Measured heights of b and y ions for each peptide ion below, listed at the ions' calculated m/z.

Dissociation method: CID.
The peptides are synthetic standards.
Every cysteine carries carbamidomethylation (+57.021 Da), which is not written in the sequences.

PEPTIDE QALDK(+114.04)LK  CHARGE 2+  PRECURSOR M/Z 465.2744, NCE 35
(401.245 100) = y6²⁺,
(617.362 20) = y4,
(502.335 17) = y3,
(147.113 15) = y1,
(783.436 15) = b6,
(260.197 14) = y2,
(730.446 14) = y5,
(428.214 12) = b4,
(365.727 10) = y5²⁺,
(200.103 5) = b2,
(801.483 4) = y6,
(313.187 3) = b3,
(670.352 3) = b5

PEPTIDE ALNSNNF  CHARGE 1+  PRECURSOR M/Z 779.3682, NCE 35
(614.289 100) = b6,
(595.247 59) = y5,
(500.246 43) = b5,
(481.204 16) = y4,
(394.172 14) = y3,
(299.171 13) = b3,
(386.203 11) = b4,
(280.129 6) = y2,
(708.331 2) = y6

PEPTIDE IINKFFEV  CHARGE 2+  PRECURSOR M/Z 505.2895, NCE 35
(783.404 100) = y6,
(446.750 35) = b7²⁺,
(892.493 32) = b7,
(227.175 26) = b2,
(763.450 17) = b6,
(469.313 6) = b4,
(394.197 5) = y3,
(541.266 5) = y4,
(669.361 5) = y5,
(896.488 5) = y7,
(247.129 4) = y2,
(341.218 4) = b3,
(616.382 4) = b5,
(448.747 3) = y7²⁺,
(382.229 1) = b6²⁺,
(392.205 1) = y6²⁺

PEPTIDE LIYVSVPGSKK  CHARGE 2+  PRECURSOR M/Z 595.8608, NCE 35
(482.777 100) = y9²⁺,
(702.414 93) = y7,
(964.546 80) = y9,
(516.314 62) = y5,
(801.483 45) = y8,
(390.239 32) = b3,
(227.175 20) = b2,
(615.382 19) = y6,
(539.319 15) = y10²⁺,
(489.307 9) = b4,
(576.339 6) = b5,
(675.408 4) = b6,
(401.245 2) = y8²⁺,
(351.711 1) = y7²⁺,
(419.261 1) = y4

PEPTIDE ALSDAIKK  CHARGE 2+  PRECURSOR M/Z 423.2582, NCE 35
(661.388 100) = y6,
(388.292 20) = y3,
(185.128 17) = b2,
(331.198 15) = y6²⁺,
(459.329 9) = y4,
(574.356 9) = y5,
(571.309 6) = b6,
(147.113 5) = y1,
(387.187 5) = b4,
(272.160 4) = b3,
(275.208 3) = y2,
(458.225 3) = b5,
(699.404 3) = b7,
(774.472 1) = y7